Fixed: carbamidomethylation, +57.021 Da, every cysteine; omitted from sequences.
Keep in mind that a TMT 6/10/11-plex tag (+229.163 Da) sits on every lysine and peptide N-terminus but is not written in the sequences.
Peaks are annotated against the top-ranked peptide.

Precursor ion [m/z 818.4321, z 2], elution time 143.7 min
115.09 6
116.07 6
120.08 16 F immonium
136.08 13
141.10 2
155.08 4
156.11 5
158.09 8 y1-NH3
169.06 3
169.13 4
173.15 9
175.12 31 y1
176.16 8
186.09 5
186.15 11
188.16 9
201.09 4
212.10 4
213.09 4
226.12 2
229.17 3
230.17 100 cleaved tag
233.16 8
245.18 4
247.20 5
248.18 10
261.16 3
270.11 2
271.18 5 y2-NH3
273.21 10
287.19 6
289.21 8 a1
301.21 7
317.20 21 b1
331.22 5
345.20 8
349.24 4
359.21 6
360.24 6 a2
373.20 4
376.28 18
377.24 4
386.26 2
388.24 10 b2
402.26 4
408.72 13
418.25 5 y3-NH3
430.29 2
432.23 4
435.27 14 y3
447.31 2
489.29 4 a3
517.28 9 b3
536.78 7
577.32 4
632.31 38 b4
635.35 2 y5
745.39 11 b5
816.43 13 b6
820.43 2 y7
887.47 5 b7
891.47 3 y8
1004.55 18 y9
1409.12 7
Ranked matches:
1. SAEDLAANAEFIR: 99%
Modifications: only the fixed ones | Formula: C68[13C]4H115N18[15N]O24 | Calculated mass: 1634.8467 Da | Error: +1.8 ppm | Explained intensity: 57% | Precursor neutral mass: 1634.850 Da | Peptide ends: one end was not made by the enzyme | Stretches of unproven order: A9-E10, F11-I12

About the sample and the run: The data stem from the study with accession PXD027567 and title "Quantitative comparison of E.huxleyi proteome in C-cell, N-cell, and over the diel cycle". The biological source of the sample is Emiliania huxleyi. Protein digestion was performed with trypsin. MS2 spectra: HCD, acquired on Q Exactive HF.